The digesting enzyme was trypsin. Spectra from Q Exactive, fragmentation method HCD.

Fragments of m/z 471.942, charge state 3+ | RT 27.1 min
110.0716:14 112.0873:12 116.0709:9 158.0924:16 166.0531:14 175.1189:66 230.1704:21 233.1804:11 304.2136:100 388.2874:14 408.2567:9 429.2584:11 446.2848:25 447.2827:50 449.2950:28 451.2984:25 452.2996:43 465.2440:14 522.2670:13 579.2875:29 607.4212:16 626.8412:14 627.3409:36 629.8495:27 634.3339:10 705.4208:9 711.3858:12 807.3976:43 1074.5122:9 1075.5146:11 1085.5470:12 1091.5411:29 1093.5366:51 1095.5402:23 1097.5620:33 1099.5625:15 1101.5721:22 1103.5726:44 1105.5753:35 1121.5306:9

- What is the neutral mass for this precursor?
  1412.804 Da, from (m/z − 1.00728) × 3.

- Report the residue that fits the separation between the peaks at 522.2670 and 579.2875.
  Peak-to-peak difference 57.0205; matches glycine (G), residue mass 57.0215.

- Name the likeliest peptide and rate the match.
  [TMTpro]-C[Carbamidomethyl]GGIDK[TMTpro]R, probability 0.99

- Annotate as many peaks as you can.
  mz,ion
304.2136,y2²⁺
175.1189,y1
807.3976,b5
579.2875,b3
158.0924,y1-NH3
607.4212,y2
465.2440,b1
522.2670,b2
112.0873,immonium R-NH3
705.4208,y3-NH3

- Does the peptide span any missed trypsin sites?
  n = 1; after K6.

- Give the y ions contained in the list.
  y1 and y2.